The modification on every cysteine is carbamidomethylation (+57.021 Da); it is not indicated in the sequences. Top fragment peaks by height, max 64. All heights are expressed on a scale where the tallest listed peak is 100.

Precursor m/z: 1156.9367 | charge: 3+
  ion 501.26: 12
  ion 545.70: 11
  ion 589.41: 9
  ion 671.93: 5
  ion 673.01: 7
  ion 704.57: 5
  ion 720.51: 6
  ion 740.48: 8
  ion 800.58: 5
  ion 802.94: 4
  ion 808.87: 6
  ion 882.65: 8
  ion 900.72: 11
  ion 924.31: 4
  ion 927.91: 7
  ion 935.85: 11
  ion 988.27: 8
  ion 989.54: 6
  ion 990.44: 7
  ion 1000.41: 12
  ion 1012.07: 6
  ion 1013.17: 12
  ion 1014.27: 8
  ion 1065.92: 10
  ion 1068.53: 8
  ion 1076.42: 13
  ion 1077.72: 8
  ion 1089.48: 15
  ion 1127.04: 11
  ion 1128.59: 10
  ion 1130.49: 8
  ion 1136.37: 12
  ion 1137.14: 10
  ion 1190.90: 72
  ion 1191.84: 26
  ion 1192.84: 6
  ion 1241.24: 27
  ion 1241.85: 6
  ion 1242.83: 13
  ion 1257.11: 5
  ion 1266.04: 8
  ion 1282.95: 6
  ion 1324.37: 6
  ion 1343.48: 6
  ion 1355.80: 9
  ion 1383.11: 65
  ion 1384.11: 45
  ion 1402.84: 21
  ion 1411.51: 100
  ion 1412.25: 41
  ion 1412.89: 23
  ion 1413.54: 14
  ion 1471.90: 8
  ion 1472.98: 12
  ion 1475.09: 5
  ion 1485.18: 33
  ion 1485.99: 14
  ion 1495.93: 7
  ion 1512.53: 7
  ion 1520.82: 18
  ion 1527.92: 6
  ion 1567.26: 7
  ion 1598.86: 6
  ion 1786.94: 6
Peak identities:
671.93,y13²⁺
1786.94,y17
1000.41,y19²⁺ +LV
1190.90,y23²⁺
1241.24,y24²⁺ +T
1383.11,y27²⁺ +PDA
1411.51,y28²⁺ +G
1485.18,y29²⁺ +F
990.44,y29³⁺
501.26,b4
988.27,b9
1089.48,b10 +T
1128.59,b11-H2O
Potential peptides:
1. [+43.0058]-SIWAFGPDATGPNILVDDTLPSEVDKALLGSVK | 0.35
Observed mass: 3467.788 Da

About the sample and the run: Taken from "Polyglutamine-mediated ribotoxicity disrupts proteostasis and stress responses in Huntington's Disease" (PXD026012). The study covers Homo sapiens and Mus musculus. The study asks how polyglutamine-expanded huntingtin disrupts translation, leading to ribosome pausing, collisions and eIF5A depletion in Huntington's disease models. Proteomics was done on isolated polysomes, including RNase-digested polysomes, and on detergent-resistant aggregate fractions from HD mouse brain and cultured cells. Recorded for this sample: method: CID, ion trap MS/MS peak list (MaxQuant). The protease used was trypsin. Fragment tolerance: 0.5 m/z.